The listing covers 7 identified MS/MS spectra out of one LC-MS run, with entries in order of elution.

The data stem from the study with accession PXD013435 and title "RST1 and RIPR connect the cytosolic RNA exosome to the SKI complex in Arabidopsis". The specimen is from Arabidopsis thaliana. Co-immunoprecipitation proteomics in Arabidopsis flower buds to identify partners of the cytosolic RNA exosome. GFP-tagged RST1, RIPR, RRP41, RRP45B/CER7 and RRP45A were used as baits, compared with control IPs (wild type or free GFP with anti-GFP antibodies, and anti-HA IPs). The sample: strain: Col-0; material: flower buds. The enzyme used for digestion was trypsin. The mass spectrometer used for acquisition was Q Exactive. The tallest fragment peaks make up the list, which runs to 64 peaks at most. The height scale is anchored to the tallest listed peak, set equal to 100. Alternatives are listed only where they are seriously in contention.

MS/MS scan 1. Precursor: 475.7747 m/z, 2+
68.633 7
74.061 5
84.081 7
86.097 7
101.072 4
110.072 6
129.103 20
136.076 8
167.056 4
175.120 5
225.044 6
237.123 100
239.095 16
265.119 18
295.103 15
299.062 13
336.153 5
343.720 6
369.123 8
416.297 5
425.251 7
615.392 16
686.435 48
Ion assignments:
175.120,y1
416.297,y3
615.392,y5
686.435,y6
343.720,y6++
425.251,y7++
265.119,b2
336.153,b3
74.061,a1
237.123,a2
84.081,imm. K-NH3
86.097,imm. L/I
101.072,imm. Q
136.076,imm. Y
Best match: TYAAQIKR
Confidence: near certain
Other candidates: n/a
Modifications: none; Observed mass: 949.535 Da

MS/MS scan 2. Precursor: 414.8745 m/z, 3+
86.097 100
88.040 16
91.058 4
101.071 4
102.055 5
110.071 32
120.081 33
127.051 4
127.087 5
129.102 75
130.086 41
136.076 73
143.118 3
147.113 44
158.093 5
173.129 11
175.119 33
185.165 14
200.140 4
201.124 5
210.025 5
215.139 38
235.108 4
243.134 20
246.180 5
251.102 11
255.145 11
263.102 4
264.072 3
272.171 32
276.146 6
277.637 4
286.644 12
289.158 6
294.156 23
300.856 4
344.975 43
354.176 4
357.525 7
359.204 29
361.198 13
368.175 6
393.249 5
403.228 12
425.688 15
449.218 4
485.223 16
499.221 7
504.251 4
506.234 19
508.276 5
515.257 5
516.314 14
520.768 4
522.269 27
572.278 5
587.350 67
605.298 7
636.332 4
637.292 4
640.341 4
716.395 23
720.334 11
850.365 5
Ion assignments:
147.113,y1
246.180,y2
393.249,y3
508.276,y4
357.525,y8+++
572.278,b5
286.644,b5++
368.175,b6++
850.365,b7
425.688,b7++
499.221,b8++
129.102,y1-H2O
130.086,y1-NH3
449.218,y7-NH3++
277.637,b5-H2O++
515.257,internal-DRKD
88.040,imm. D
120.081,imm. F
136.076,imm. Y
Best match: GDRKDYDFVK
Confidence: near certain
Other candidates: n/a
Modifications: none; Observed mass: 1241.602 Da

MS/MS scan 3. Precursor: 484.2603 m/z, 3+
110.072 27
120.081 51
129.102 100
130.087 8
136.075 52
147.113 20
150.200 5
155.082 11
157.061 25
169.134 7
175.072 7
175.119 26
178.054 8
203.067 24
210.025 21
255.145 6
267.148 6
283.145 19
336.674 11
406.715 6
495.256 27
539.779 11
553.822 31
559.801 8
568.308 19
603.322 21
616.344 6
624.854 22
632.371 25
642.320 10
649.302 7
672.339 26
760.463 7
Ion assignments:
175.119,y1
632.371,y5
760.463,y6
568.308,y9++
624.854,y10++
203.067,b2
559.801,y9-NH3++
616.344,y10-NH3++
175.072,a2
120.081,imm. F
Best match: SDLNNFKTEVKR
Confidence: very likely
Other candidates: n/a
Modifications: none; Observed mass: 1449.759 Da

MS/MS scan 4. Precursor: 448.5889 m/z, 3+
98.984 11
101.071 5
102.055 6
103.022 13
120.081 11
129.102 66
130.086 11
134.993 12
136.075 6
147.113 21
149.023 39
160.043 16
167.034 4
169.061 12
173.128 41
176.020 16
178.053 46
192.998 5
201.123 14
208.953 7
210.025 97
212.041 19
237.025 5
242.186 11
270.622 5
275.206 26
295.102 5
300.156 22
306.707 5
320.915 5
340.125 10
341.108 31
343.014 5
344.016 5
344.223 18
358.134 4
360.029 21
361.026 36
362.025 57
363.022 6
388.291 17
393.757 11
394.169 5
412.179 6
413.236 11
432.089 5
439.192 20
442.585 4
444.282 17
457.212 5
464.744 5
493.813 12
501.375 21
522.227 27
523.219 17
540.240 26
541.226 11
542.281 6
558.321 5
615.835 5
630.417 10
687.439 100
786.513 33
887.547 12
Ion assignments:
147.113,y1
275.206,y2
388.291,y3
501.375,y4
630.417,y5
687.439,y6
344.223,y6++
786.513,y7
393.757,y7++
887.547,y8
444.282,y8++
493.813,y9++
358.134,b4
129.102,y1-H2O
130.086,y1-NH3
306.707,y5-H2O++
169.061,b2-NH3
340.125,b4-H2O
341.108,b4-NH3
439.192,b5-H2O
540.240,b6-H2O
541.226,b6-NH3
101.071,a1
442.585,p-H2O+++
300.156,internal-GEL
413.236,internal-GELL
102.055,imm. E
Best match: QGGDVTVGELLKK
Confidence: near certain
Other candidates: n/a
Modifications: none; Observed mass: 1342.745 Da

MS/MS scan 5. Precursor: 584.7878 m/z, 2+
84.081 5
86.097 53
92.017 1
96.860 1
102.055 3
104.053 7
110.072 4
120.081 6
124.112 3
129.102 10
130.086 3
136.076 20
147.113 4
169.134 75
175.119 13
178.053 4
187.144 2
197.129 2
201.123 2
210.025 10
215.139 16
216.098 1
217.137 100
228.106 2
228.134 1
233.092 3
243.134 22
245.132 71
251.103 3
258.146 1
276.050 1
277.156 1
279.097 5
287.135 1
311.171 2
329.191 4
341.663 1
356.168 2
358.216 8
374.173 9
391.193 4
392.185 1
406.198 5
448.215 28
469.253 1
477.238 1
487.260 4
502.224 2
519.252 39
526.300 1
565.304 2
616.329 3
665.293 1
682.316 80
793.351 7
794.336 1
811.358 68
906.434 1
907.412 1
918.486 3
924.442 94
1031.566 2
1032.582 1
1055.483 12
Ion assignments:
175.119,y1
391.193,y3
448.215,y4
519.252,y5
682.316,y6
341.663,y6++
811.358,y7
924.442,y8
1055.483,y9
245.132,b2
358.216,b3
487.260,b4
287.135,y2-NH3
502.224,y5-NH3
665.293,y6-NH3
793.351,y7-H2O
794.336,y7-NH3
906.434,y8-H2O
907.412,y8-NH3
469.253,b4-H2O
217.137,a2
215.139,internal-LE-CO
216.098,internal-AGS
243.134,internal-LE
374.173,internal-MLE
406.198,internal-LEY
477.238,internal-LEYA
86.097,imm. L/I
102.055,imm. E
104.053,imm. M
136.076,imm. Y
Best match: LMLEYAGSER
Confidence: near certain
Other candidates: n/a
Modifications: none; Observed mass: 1167.561 Da

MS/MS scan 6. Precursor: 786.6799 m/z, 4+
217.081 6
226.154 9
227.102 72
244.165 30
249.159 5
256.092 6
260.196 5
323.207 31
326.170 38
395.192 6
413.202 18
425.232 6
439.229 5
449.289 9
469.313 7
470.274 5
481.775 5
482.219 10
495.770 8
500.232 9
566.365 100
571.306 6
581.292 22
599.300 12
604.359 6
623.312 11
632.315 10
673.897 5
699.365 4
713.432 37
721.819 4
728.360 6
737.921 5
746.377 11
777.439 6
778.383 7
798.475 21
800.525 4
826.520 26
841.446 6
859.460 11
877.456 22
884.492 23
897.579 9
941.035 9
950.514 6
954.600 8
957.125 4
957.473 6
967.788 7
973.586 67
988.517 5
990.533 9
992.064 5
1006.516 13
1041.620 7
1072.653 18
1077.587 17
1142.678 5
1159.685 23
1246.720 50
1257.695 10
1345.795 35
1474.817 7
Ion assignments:
260.196,y2
800.525,y7
897.579,y8
449.289,y8++
954.600,y9
1041.620,y10
1142.678,y11
1257.695,y12
798.475,y15++
884.492,y17++
941.035,y18++
1077.587,y21++
778.383,b8
877.456,b9
439.229,b9++
990.533,b10
495.770,b10++
632.315,b13++
256.092,b3-H2O
623.312,b13-H2O++
326.170,internal-DPL
604.359,internal-PHKAAV
Best match: GSEPHKAAVIGDTIGDPLKDTSGPSLNILIK
Confidence: very likely
Other candidates: n/a
Modifications: none; Observed mass: 3142.690 Da

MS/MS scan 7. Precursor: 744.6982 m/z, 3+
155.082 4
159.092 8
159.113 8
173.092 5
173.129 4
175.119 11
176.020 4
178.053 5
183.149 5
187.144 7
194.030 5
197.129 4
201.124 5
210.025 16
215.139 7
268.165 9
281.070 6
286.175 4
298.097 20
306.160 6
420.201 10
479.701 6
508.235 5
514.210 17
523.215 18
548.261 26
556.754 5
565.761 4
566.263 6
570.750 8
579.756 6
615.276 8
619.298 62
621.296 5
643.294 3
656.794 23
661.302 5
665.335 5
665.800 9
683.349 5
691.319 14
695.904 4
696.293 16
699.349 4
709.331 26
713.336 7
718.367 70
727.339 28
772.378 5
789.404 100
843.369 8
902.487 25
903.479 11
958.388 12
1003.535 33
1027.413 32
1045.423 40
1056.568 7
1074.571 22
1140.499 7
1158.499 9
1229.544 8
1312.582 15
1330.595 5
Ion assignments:
175.119,y1
306.160,y2
420.201,y3
548.261,y4
619.298,y5
718.367,y6
789.404,y7
902.487,y8
1003.535,y9
1074.571,y10
298.097,b2
508.235,b4
696.293,b6
843.369,b7
958.388,b8
479.701,b8++
1045.423,b9
523.215,b9++
1158.499,b10
579.756,b10++
1229.544,b11
615.276,b11++
1330.595,b12
665.800,b12++
772.378,y7-NH3
1056.568,y10-H2O
1027.413,b9-H2O
514.210,b9-H2O++
1140.499,b10-H2O
570.750,b10-H2O++
1312.582,b12-H2O
656.794,b12-H2O++
713.336,b13-H2O++
155.082,internal-AT-H2O
173.092,internal-AT
173.129,internal-SI-CO
187.144,internal-TL-CO
197.129,internal-TL-H2O
201.124,internal-SI
215.139,internal-TL
268.165,internal-PLG
286.175,internal-IAT
661.302,internal-PLGMFD
Best match: C[+57.0215]HPLGMFDSIATLAVAQNMR
Confidence: near certain
Other candidates: n/a
Modifications: carbamidomethylation on C1; Observed mass: 2231.073 Da